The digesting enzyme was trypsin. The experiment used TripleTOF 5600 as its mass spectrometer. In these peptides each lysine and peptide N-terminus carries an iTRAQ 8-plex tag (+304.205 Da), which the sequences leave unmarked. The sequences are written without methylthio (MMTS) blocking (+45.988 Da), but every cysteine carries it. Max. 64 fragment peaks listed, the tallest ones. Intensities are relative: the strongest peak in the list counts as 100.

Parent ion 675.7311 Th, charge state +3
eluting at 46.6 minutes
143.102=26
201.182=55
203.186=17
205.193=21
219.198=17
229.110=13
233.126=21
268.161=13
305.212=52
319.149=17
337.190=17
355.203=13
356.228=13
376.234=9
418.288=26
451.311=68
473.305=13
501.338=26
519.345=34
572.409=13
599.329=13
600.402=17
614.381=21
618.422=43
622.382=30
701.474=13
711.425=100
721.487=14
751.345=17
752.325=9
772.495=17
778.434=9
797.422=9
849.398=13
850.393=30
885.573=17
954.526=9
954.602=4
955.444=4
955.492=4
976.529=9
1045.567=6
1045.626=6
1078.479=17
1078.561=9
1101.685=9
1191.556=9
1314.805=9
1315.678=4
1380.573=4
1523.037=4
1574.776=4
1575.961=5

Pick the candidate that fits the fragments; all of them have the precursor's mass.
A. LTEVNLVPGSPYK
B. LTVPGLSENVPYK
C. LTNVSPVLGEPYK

Selected: B, LTVPGLSENVPYK. b and y ions matched to peaks: 4 for A, 7 for B and 4 for C.

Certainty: firm, 99%
Peak annotations:
mz,ion
451.311,y1
614.381,y2
711.425,y3
519.345,b2
618.422,b3
772.495,b5
885.573,b6
501.338,b2-H2O
600.402,b3-H2O
954.602,b7-H2O
305.212,tag ion